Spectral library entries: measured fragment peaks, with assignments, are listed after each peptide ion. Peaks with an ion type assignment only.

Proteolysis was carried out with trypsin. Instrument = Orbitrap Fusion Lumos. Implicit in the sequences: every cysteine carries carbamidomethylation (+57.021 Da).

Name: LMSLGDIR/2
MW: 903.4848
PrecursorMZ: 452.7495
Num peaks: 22
104.053 5 M immonium
158.092 1 y1-NH3
173.128 6 SL-CO internal
175.119 11 y1
191.084 1 MS-CO internal
201.123 3 SL internal
217.137 51 a2
219.080 2 MS internal
245.132 10 b2
271.176 5 y2-NH3
286.138 1 LGD internal
288.202 90 y2
314.154 4 b3-H2O
332.163 3 b3
373.173 3 SLGD internal
403.230 2 y3
460.250 14 y4
573.334 11 y5
642.355 2 y6-H2O
643.342 4 y6-NH3
660.366 100 y6
791.407 26 y7
Est. probability: 0.99

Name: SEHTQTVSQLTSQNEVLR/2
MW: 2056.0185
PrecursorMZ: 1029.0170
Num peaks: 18
110.071 38 H immonium
354.140 45 b3
437.177 15 b4-H2O
455.188 29 b4
565.235 17 b5-H2O
583.246 19 b5
666.282 29 b6-H2O
765.355 15 b7-H2O
845.446 24 y7
912.470 18 y16-NH3²⁺
946.496 36 y8
1059.575 35 y9
1187.632 24 y10
1274.670 100 y11
1373.736 33 y12
1474.783 54 y13
1602.855 22 y14
1703.894 20 y15
Est. probability: 0.99

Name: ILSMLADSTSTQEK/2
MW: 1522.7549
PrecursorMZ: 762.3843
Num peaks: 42
104.053 6 M immonium
129.102 6 y1-H2O
147.112 7 y1
185.129 3 LA internal
191.085 16 SM-CO internal
199.180 79 a2
201.123 8 LS internal
217.136 6 ML-CO internal
219.079 22 SM internal
227.175 43 b2
230.114 4 TQ internal
245.131 5 ML internal
258.144 5 y2-H2O
276.157 5 y2
296.196 32 b3-H2O
300.154 5 LAD internal
314.153 16 LSM-H2O internal
314.206 42 b3
332.164 26 LSM internal
359.154 4 TQE internal
386.202 8 y3-H2O
387.185 16 y3-NH3
403.201 7 SMLA internal
404.211 10 y3
417.252 9 a4
427.235 5 b4-H2O
445.248 14 b4
505.263 18 y4
592.295 27 y5
693.341 20 y6
780.373 39 y7
877.393 5 y8-H2O
878.383 3 y8-NH3
895.398 57 y8
948.418 13 y9-H2O
966.436 100 y9
1061.503 4 y10-H2O
1079.518 60 y10
1210.564 12 y11
1280.554 7 y12-NH3
1297.588 71 y12
1410.660 6 y13
Est. probability: 0.99

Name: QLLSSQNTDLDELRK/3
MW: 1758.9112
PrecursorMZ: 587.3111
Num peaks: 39
101.071 21 a1
129.102 9 y1-H2O
147.112 8 y1
173.128 11 LS-CO internal
201.123 16 LS internal
214.155 55 a2
216.097 23 SQ internal
224.139 23 b2-H2O
225.123 8 b2-NH3
242.149 16 b2
303.214 10 y2
337.223 14 b3-H2O
338.205 12 b3-NH3
355.234 7 b3
416.297 27 y3
424.257 10 b4-H2O
511.290 7 b5-H2O
528.313 8 y4-NH3
545.338 47 y4
607.313 13 y10-H2O²⁺
639.346 27 b6-H2O
642.353 9 y5-H2O
650.830 8 y11-H2O²⁺
659.831 39 y11²⁺
660.361 100 y5
753.391 19 b7-H2O
773.450 92 y6
870.472 9 y7-H2O
888.476 83 y7
969.466 20 b9-H2O
989.526 78 y8
1086.535 22 y9-NH3
1103.567 87 y9
1214.601 54 y10-NH3
1231.633 13 y10
1301.634 16 y11-NH3
1388.665 33 y12-NH3
1405.687 98 y12
1518.766 44 y13
Est. probability: 0.99

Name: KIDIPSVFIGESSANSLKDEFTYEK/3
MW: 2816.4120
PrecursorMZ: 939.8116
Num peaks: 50
101.107 9 a1
120.081 26 F immonium
129.102 100 y1-H2O
130.086 11 y1-NH3
136.076 18 Y immonium
147.113 22 y1
167.081 16 PS-H2O internal
185.091 19 PS internal
201.123 12 SL internal
214.191 21 a2
224.175 10 b2-H2O
229.117 7 ID internal
233.165 11 FI-CO internal
242.185 9 b2
258.144 21 y2-H2O
261.158 7 FI internal
266.149 39 PSV-H2O internal
276.155 18 y2
284.160 51 PSV internal
329.218 8 a3
339.202 18 b3-H2O
340.185 17 b3-NH3
357.212 53 b3
431.227 60 PSVF internal
439.217 27 y3
442.302 84 a4
470.296 46 b4
540.267 24 y4
544.310 16 PSVFI internal
687.331 28 y5
753.450 29 b7
816.378 34 y6
900.520 36 b8
913.393 12 y7-H2O
931.403 43 y7
1013.598 17 b9
1032.987 13 y18²⁺
1059.494 41 y8
1165.547 10 y21-H2O²⁺
1166.064 8 y21-NH3²⁺
1172.579 19 y9
1174.579 33 y21²⁺
1259.610 21 y10
1373.663 23 y11
1444.689 12 y12
1531.731 24 y13
1618.760 10 y14
1804.829 21 y16
1917.912 19 y17
2251.082 10 y20
Est. probability: 0.99